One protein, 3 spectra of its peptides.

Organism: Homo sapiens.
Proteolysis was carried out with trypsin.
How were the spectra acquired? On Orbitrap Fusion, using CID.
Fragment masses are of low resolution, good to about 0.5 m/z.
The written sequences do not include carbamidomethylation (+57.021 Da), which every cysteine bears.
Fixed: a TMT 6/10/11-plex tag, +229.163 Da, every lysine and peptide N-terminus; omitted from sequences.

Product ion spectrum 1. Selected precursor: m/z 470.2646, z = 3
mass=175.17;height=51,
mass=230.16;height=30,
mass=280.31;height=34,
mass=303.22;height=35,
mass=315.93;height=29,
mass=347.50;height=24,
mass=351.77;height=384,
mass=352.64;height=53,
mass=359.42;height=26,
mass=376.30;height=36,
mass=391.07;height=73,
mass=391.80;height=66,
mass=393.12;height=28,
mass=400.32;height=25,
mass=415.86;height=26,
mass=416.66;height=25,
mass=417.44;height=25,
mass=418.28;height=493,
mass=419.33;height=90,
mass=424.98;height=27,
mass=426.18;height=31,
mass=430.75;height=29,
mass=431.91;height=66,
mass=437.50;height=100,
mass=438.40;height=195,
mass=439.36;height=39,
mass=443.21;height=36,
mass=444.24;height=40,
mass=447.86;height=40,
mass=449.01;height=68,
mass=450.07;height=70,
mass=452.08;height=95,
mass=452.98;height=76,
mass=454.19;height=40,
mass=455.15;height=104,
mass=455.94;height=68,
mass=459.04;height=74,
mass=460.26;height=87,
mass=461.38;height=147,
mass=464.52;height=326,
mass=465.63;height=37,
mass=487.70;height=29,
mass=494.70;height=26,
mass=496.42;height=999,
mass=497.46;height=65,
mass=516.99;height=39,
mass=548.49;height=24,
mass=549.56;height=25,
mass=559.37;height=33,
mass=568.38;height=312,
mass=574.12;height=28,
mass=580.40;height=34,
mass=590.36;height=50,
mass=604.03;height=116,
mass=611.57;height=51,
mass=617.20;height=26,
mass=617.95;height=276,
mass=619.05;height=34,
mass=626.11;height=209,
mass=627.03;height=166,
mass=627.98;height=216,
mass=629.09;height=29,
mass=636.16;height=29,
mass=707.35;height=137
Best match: KDSSDSGVR
Confidence in the match: 95%
Other contenders: n/a
What each peak is: 175.17 y1+, 351.77 b2++, 418.28 y4+, 419.33 y4+ isotope, 464.52 p-H2O+++, 496.42 b5++, 568.38 b7++, 617.95 b8++, 707.35 y7+

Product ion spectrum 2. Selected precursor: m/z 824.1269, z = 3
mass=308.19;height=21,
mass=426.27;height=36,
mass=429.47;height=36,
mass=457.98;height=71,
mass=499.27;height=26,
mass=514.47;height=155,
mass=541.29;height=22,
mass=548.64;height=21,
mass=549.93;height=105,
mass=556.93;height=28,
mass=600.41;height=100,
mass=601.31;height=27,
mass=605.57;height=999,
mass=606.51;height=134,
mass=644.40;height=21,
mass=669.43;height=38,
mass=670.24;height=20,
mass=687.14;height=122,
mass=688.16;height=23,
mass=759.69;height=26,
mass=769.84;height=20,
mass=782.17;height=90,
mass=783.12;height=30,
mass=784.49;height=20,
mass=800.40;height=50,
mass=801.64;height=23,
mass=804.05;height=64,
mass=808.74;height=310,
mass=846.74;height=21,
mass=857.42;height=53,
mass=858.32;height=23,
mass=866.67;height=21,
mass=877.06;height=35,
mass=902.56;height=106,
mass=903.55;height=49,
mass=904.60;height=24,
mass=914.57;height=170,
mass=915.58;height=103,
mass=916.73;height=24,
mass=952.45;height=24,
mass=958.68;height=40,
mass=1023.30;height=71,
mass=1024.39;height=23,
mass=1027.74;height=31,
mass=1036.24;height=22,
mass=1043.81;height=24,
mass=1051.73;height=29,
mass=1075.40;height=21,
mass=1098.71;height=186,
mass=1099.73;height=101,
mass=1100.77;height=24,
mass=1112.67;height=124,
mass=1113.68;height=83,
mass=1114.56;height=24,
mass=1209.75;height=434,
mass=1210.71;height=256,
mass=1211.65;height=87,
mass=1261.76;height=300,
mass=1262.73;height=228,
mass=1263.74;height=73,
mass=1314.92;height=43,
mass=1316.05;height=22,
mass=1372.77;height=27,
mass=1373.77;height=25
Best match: EQISIGGLAYPPLPLHEGPPR
Confidence in the match: 99%
Other contenders: n/a
What each peak is: 426.27 y4+, 514.47 b8++, 549.93 b9++, 556.93 y10++, 600.41 b3+, 601.31 b3+ isotope, 605.57 y11++, 669.43 b4-H2O+, 670.24 b4-H2O+ isotope, 687.14 y12++, 800.40 b5+, 857.42 b6+, 858.32 b6+ isotope, 902.56 y8+, 903.55 y8+ isotope, 914.57 b7+, 915.58 b7+ isotope, 958.68 b16++, 1023.30 b17++, 1027.74 b8+, 1051.73 b18++, 1098.71 b9+, 1099.73 b9+ isotope, 1112.67 y10+, 1113.68 y10+ isotope, 1209.75 y11+, 1210.71 y11+ isotope, 1261.76 b10+, 1262.73 b10+ isotope, 1372.77 y12+, 1373.77 y12+ isotope

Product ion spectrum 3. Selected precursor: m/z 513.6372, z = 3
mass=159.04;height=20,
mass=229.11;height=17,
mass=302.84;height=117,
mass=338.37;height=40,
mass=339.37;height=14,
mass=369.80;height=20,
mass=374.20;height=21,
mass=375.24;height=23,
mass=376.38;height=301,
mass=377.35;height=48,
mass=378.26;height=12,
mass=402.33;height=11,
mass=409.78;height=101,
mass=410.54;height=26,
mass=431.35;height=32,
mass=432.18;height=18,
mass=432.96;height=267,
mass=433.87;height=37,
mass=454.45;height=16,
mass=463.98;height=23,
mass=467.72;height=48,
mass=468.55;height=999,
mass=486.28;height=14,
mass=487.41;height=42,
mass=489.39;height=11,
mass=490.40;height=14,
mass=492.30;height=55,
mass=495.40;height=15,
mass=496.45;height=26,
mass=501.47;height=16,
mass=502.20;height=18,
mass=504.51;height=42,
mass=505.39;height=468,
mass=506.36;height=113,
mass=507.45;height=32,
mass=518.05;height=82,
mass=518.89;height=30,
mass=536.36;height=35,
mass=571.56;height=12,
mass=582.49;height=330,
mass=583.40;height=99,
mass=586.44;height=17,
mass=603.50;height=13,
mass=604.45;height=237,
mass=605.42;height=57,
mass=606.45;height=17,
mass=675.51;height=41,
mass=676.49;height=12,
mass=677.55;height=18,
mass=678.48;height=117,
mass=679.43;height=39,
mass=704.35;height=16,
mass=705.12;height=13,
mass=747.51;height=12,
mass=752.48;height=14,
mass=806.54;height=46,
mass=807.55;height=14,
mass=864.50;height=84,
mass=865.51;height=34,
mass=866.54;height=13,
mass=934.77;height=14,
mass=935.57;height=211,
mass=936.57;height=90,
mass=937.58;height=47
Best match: TALYWAVEK
Confidence in the match: 99%
Other contenders: n/a
What each peak is: 159.04 W immonium, 302.84 y3++, 338.37 y4++, 376.38 y1+, 377.35 y1+ isotope, 431.35 y5++, 432.96 b5++, 468.55 b6++, 505.39 y2+, 506.36 y2+ isotope, 518.05 b7++, 582.49 b8++, 604.45 y3+, 605.42 y3+ isotope, 675.51 y4+, 676.49 y4+ isotope, 678.48 b4+, 679.43 b4+ isotope, 864.50 b5+, 865.51 b5+ isotope, 935.57 b6+, 936.57 b6+ isotope

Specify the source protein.
Kinase D-interacting substrate of 220 kDa (KIDINS220, Q9ULH0).